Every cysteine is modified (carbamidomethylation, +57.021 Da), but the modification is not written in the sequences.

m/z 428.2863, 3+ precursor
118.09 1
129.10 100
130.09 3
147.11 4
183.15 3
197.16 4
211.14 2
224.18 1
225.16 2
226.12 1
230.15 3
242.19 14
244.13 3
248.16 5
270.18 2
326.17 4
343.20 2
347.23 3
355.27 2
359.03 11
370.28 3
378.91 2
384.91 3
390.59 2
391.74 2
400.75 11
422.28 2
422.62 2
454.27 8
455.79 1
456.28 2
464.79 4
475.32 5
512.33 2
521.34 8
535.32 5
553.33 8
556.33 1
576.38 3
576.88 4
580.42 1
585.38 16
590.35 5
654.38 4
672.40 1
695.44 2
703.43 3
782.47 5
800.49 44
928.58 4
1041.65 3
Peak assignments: 147.11 -> y1, 248.16 -> y2, 347.23 -> y3, 475.32 -> y4, 590.35 -> y5, 703.43 -> y6, 800.49 -> y7, 400.75 -> y7²⁺, 928.58 -> y8, 464.79 -> y8²⁺, 521.34 -> y9²⁺, 585.38 -> y10²⁺, 390.59 -> y10³⁺, 242.19 -> b2, 355.27 -> b3, 580.42 -> b5, 129.10 -> y1-H2O, 130.09 -> y1-NH3, 230.15 -> y2-H2O, 782.47 -> y7-H2O, 391.74 -> y7-H2O²⁺, 455.79 -> y8-H2O²⁺, 456.28 -> y8-NH3²⁺, 512.33 -> y9-H2O²⁺, 576.38 -> y10-H2O²⁺, 224.18 -> b2-H2O, 225.16 -> b2-NH3, 422.28 -> precursor-H2O³⁺, 183.15 -> PL-CO internal, 211.14 -> PL internal, 244.13 -> DK internal, 326.17 -> PLD internal, 343.20 -> DKV internal, 370.28 -> KLK internal, 454.27 -> KPLD internal, 553.33 -> PLDKV internal, 654.38 -> PLDKVT internal, 422.62 -> precursor-H2O³⁺ isotope, 576.88 -> y10-H2O²⁺ isotope
Matches: {"IKLKPLDKVTK": 0.99}
PTMs: none
Elemental formula: C60H111N15O15
Error: -1.0 ppm
Taxon: Homo sapiens
Order not shown by the fragments: none

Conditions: Source species: Homo sapiens. The digest was prepared with trypsin. Peptides were fragmented with HCD.